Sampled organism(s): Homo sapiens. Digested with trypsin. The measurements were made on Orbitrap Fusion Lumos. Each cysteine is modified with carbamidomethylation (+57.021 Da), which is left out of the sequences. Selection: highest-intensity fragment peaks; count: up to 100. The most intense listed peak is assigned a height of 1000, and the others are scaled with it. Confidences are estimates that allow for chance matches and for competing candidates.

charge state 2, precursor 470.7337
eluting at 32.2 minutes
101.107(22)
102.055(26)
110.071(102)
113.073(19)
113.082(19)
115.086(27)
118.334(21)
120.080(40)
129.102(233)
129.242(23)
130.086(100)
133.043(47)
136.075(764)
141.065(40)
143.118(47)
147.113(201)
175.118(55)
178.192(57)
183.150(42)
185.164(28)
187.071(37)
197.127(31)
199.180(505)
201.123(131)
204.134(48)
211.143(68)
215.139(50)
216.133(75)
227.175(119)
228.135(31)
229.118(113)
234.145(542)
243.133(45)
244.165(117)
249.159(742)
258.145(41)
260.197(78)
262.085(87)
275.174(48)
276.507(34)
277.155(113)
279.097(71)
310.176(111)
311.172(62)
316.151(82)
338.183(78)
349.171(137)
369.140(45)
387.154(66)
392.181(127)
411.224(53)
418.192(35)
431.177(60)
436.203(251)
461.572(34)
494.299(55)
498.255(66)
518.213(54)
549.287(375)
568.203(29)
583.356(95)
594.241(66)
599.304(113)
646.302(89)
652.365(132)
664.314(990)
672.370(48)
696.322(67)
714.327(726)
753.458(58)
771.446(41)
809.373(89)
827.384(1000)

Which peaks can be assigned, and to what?
y1 +K at 147.113 | y2 +S at 234.145 | y3 +D at 349.171 | y4 +S at 436.203 | y5 +L at 549.287 | y6 +D at 664.314 | y7 +Y at 827.384 | b2 +IY at 277.155 | b3 +D at 392.181 | y1-H2O at 129.102 | y1-NH3 at 130.086 | y2-H2O at 216.133 | y4-H2O at 418.192 | y6-H2O at 646.302 | y7-H2O at 809.373 | a2 at 249.159 | int(LS) at 201.123 | int(DL) at 229.118 | int(YD) at 279.097 | int(DLS) at 316.151 | int(DLSD) at 431.177 | imm K at 101.107 | imm Y at 136.075

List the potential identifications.
IYDLSDSK
Probability correct: 99%
Another precursor seems to contribute: LLDTSTYK (2+), giving b2 at 227.175 | y2 at 310.176 | y3 at 411.224 | y4 at 498.255 | y5 at 599.304 | y6 at 714.327